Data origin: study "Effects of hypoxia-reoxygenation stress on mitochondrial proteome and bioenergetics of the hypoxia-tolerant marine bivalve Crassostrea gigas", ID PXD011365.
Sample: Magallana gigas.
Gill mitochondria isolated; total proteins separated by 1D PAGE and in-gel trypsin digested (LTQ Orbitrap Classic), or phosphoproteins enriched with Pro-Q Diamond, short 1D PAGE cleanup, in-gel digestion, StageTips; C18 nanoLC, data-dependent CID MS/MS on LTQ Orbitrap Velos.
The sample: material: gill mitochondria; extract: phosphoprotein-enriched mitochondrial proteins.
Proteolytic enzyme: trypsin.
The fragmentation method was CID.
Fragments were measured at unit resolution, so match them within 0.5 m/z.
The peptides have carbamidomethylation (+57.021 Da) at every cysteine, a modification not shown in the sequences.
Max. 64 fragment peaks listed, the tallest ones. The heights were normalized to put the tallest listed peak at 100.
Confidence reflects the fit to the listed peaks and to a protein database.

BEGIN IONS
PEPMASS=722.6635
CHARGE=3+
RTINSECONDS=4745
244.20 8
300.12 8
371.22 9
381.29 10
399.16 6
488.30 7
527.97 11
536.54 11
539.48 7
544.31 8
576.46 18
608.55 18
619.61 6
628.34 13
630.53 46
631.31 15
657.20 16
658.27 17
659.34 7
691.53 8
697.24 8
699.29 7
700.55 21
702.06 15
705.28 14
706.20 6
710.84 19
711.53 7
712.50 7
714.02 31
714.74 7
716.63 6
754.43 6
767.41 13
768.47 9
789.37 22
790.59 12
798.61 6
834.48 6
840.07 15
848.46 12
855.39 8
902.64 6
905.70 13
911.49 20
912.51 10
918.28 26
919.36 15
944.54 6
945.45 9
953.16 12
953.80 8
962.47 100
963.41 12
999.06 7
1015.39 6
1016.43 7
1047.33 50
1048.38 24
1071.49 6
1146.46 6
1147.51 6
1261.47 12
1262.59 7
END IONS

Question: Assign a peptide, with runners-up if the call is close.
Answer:
1. HSFSEAGESYCGSPVVDIPK, very high, 98%

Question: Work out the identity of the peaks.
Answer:
b13++: 700.55
y9: 911.49
b12++: 657.20
y7: 767.41
b11++: 628.34
b17++: 905.70
b18-H2O++: 953.16
y10++: 536.54
y9 iso1: 912.51
b13-H2O++: 691.53
y2: 244.20
b15++: 798.61
y10: 1071.49
y14++: 754.43

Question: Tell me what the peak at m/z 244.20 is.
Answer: What appears at m/z 244.20 is y2, namely the last 2 residues (PK), charge 1+.

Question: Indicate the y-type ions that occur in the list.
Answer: y2, y7, y9, y10 and y14.